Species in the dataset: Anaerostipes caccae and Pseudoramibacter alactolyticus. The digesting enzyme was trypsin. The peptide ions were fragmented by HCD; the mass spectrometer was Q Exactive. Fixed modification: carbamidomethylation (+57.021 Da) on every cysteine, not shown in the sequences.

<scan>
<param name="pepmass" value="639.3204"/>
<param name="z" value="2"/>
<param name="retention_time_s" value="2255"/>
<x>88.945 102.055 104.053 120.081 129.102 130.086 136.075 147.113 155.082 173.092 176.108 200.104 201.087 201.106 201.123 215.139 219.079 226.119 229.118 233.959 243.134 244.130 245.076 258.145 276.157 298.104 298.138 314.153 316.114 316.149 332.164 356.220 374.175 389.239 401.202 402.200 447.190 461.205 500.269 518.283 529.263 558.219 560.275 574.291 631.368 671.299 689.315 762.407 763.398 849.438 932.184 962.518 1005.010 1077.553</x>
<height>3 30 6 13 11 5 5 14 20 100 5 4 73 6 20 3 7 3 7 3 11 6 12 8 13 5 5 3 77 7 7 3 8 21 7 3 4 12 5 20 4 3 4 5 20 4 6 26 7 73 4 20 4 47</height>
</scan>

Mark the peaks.
y1 +K at 147.113, y2 +E at 276.157, y3 +L at 389.239, y4 +E at 518.283, y5 +L at 631.368, y6 +M at 762.407, y7 +S at 849.438, y8 +L at 962.518, y9 +D at 1077.553, b2 +AE at 201.087, b3 +D at 316.114, y1-H2O at 129.102, y1-NH3 at 130.086, y2-H2O at 258.145, y4-H2O at 500.269, b3-H2O at 298.104, a2 at 173.092, internal LS at 201.123, internal LE-CO at 215.139, internal SM at 219.079, internal DL at 229.118, internal LE at 243.134, internal ED at 245.076, internal DLS-H2O at 298.138, internal LSM-H2O at 314.153, internal DLS at 316.149, internal LSM at 332.164, internal LEL at 356.220, internal MLE at 374.175, internal DLSM at 447.190, internal SMLE at 461.205, E immonium at 102.055, M immonium at 104.053

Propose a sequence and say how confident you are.
* AEDLSMLELEK (99%)

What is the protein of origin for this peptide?
Electron transfer flavoprotein small subunit (etfB, B0MCQ5, Anaerostipes caccae), residues 210 to 220.

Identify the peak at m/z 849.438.
The ion observed at m/z 849.438 is y7. It represents the last 7 residues (SMLELEK), charge 1+.